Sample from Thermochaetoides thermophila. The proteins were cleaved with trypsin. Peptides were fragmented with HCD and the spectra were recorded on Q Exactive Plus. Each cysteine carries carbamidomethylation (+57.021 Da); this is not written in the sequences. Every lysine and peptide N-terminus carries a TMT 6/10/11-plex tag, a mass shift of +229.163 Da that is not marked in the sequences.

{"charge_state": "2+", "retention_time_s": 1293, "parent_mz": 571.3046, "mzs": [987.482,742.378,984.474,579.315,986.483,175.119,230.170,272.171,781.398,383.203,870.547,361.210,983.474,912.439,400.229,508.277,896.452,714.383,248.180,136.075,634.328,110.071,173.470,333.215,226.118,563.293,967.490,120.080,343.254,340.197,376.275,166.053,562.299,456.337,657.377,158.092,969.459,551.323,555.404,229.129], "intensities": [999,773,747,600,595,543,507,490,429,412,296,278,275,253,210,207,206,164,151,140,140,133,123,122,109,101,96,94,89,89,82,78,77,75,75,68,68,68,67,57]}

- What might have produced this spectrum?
  - MFAYPGAR - firm, 99%

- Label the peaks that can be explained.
  b4 (742.378) | b3 (579.315) | y1 (175.119) | intact tag (230.170) | y7 (781.398) | y4-NH3 (383.203) | b1 (361.210) | y4 (400.229) | b2 (508.277) | b6 (896.452) | a4 (714.383) | Y immonium (136.075) | y6 (634.328) | a1 (333.215) | internal PGA (226.118) | y5 (563.293) | b7 (967.490) | F immonium (120.080) | precursor-H2O²⁺ (562.299) | y1-NH3 (158.092) | a3 (551.323) | y2-NH3 (229.129)

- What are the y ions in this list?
  y1, y4, y5, y6 and y7.

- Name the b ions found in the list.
  b1, b2, b3, b4, b6 and b7.

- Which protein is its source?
  Uncharacterized protein (CTHT_0006400, G0RYE4, Chaetomium thermophilum), residues 62 to 69.